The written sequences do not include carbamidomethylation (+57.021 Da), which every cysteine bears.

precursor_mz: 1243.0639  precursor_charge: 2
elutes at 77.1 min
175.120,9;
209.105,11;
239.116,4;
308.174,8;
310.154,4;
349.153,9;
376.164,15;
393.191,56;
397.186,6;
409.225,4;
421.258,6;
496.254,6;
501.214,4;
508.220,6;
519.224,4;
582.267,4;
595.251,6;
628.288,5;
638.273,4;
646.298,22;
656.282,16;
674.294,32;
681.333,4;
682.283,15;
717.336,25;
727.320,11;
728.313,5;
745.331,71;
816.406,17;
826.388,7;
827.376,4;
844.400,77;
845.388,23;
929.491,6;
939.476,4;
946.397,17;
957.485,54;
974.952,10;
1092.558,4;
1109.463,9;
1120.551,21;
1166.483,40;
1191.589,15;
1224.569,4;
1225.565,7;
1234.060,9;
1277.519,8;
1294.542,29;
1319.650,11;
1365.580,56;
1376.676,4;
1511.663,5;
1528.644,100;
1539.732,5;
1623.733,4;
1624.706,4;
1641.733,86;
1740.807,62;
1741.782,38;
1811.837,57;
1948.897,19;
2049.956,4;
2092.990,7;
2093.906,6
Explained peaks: 175.12 = y1 +R | 393.19 = y2 +W(+31.99) | 508.22 = y3 +D | 595.25 = y4 +S | 682.28 = y5 +S | 946.40 = y7 +TY | 1109.46 = y8 +Y | 1166.48 = y9 +G | 1294.54 = y10 +Q | 1365.58 = y11 +A | 1528.64 = y12 +Y | 1641.73 = y13 +I | 1740.81 = y14 +V | 1811.84 = y15 +A | 1948.90 = y16 +H | 974.95 = y16++ | 2049.96 = y17 +T | 349.15 = b3 +YGQ | 674.29 = b6 +STH | 745.33 = b7 +A | 844.40 = b8 +V | 957.49 = b9 +I | 1120.55 = b10 +Y | 1191.59 = b11 +A | 1319.65 = b12 +Q | 1376.68 = b13 +G | 1539.73 = b14 +Y | 376.16 = y2-NH3 | 1277.52 = y10-NH3 | 1624.71 = y13-NH3 | 519.22 = b5-H2O | 656.28 = b6-H2O | 727.32 = b7-H2O | 826.39 = b8-H2O | 827.38 = b8-NH3 | 939.48 = b9-H2O | 646.30 = a6 | 717.34 = a7 | 816.41 = a8 | 929.49 = a9 | 1092.56 = a10 | 1234.06 = parent-H2O++ | 209.11 = int HA | 239.12 = int TH | 308.17 = int HAV | 310.15 = int THA | 397.19 = int STHA | 409.23 = int THAV | 421.26 = int HAVI
Hits:
1) YGQSTHAVIYAQGYTYSSDW(+31.99)R	90%
Mods: dioxidation on W20
Calculated mass: 2484.0982 Da
Bonds covered: 17 of 20
Precursor neutral mass: 2484.113 Da
Residues whose order the peaks leave open: Y1-Q3, T15-Y16

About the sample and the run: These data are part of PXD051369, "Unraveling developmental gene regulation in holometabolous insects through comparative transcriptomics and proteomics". The sample was sourced from Bombyx mori. The digesting enzyme was trypsin. Instrument and fragmentation method: Orbitrap Exploris 480, HCD.